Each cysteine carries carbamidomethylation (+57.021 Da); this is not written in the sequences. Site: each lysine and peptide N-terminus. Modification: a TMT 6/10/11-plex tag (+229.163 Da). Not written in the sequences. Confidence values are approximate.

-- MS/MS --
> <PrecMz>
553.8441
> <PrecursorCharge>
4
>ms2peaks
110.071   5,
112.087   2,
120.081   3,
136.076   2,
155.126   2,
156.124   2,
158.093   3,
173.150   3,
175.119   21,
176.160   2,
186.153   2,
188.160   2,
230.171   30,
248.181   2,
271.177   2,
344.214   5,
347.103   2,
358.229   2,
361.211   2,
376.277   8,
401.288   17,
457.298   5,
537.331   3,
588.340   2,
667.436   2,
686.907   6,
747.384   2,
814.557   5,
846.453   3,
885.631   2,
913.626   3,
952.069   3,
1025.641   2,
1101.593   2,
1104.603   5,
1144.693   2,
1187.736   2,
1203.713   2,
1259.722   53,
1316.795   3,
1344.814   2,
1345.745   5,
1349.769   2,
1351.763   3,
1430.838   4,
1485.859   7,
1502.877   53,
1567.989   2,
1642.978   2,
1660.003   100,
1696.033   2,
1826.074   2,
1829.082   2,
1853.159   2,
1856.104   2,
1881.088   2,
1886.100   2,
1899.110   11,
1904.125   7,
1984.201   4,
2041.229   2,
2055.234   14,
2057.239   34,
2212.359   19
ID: MLNIKEYKEK
Conf.: 0.90
Other candidates: none in contention
Modified residues: only the fixed ones | Chemical formula: C90[13C]16H178N18[15N]4O25S | Matched intensity: 13% | Observed mass: 2211.347 Da | Residues the ladder does not order: L2-N3, I4-E6, Y7-E9
Identified fragments: [(136.076, "immonium Y"), (230.171, "whole tag"), (361.211, "b(1)"), (376.277, "y(1)"), (588.340, "b(3)"), (1025.641, "y(4)"), (1187.736, "b(6)"), (2212.359, "precursor")]

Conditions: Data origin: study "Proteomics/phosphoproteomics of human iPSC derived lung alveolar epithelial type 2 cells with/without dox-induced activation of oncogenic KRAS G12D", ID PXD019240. Sampled organism(s): Homo sapiens. Recorded for this sample: strain: iPSC line with NKX2-1 GFP and SFTPC tdTomato reporters; material: iPSC-derived alveolar epithelial type 2 cells; genotype: doxycycline-inducible KRAS G12D in AAVS1; extract: whole proteome; tmt mix: doxycycline vs vehicle. Protease used: trypsin. MS used: Q Exactive HF-X. Peaks come from MaxQuant's processed lists, in which most multiply charged fragments are given as 1+.